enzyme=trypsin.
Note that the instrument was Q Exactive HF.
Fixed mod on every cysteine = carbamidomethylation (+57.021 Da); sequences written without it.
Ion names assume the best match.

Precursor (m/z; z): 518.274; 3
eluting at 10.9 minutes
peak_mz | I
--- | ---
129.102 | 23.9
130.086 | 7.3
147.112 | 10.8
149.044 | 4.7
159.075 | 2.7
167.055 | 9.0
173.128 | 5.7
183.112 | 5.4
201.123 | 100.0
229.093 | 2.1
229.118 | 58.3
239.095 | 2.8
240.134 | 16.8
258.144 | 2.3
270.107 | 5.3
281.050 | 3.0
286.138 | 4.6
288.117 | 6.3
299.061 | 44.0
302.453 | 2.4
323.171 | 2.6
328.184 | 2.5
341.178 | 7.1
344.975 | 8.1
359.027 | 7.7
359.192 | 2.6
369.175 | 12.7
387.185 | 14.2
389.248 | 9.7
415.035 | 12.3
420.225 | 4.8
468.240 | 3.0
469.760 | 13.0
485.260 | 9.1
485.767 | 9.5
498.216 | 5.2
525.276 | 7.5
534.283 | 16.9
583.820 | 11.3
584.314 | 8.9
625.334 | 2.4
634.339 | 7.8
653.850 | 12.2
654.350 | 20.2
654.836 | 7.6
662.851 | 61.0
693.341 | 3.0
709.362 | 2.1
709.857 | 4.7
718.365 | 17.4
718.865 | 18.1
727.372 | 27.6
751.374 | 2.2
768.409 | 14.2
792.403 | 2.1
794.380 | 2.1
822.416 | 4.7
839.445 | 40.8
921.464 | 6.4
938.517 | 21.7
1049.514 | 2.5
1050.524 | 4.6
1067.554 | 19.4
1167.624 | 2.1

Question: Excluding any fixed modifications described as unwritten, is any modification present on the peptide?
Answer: None to report.

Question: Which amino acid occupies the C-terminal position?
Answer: Lysine (K).

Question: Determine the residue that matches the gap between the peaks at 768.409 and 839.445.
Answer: The observed gap, 71.036, agrees with the residue mass of alanine (A), 71.037.

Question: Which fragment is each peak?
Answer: [(147.112, "y(1)"), (389.248, "y(4)"), (768.409, "y(7)"), (839.445, "y(8)"), (420.225, "y(8)++"), (938.517, "y(9)"), (469.760, "y(9)++"), (1067.554, "y(10)"), (534.283, "y(10)++"), (583.820, "y(11)++"), (634.339, "y(12)++"), (662.851, "y(13)++"), (727.372, "y(14)++"), (229.118, "b(2)"), (286.138, "b(3)"), (387.185, "b(4)"), (129.102, "y(1)-H2O"), (130.086, "y(1)-NH3"), (751.374, "y(7)-NH3"), (822.416, "y(8)-NH3"), (1050.524, "y(10)-NH3"), (525.276, "y(10)-H2O++"), (625.334, "y(12)-H2O++"), (653.850, "y(13)-H2O++"), (718.365, "y(14)-H2O++"), (718.865, "y(14)-NH3++"), (369.175, "b(4)-H2O"), (468.240, "b(5)-H2O"), (201.123, "a(2)"), (258.144, "a(3)"), (359.192, "a(4)"), (159.075, "int(GT)"), (270.107, "int(EGT-H2O)"), (288.117, "int(EGT)"), (328.184, "int(VEV)")]

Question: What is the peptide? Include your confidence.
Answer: {"VEGTVEVANHQGGKK": 0.99}

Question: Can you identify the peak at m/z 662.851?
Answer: m/z 662.851, ion y(13)++, the last 13 residues (GTVEVANHQGGKK), charge 2+.

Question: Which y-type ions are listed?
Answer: y1, y4, y7, y8, y9, y10, y11, y12, y13 and y14.

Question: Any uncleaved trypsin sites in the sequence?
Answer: 1: after K14.

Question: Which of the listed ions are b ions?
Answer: b2, b3 and b4.